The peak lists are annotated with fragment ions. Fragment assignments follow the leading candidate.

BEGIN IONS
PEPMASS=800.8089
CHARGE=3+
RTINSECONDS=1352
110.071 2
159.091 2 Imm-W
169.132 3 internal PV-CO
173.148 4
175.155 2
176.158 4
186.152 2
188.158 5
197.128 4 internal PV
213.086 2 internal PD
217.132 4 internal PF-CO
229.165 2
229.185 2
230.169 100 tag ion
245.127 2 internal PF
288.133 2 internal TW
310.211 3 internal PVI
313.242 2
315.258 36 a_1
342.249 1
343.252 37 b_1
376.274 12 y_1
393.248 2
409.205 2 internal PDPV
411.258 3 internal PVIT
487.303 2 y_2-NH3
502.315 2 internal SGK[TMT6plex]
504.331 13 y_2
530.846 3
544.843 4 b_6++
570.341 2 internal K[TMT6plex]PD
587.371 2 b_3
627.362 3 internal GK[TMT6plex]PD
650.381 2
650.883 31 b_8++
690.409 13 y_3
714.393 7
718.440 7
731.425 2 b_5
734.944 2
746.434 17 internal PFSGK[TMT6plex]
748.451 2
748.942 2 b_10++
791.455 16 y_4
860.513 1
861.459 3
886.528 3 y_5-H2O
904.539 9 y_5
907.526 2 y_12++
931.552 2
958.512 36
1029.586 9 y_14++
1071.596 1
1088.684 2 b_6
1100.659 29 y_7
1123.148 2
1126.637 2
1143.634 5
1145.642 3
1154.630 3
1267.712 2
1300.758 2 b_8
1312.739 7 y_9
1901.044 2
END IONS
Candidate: [TMT6plex]-IPFSGK[TMT6plex]PDPVITWQK[TMT6plex] (0.99)
Modified residues: a TMT 6/10/11-plex tag on the N-terminus, a TMT 6/10/11-plex tag on K6 and a TMT 6/10/11-plex tag on K15 | Mass error: -5.7 ppm | Explained intensity: 77% | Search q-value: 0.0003 | Measured neutral mass: 2399.405 Da | Stretches of unproven order: P2-F3, S4-G5, P7-D8, P9-V10

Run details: The peptides result from digestion with trypsin. Method used for fragmentation: HCD.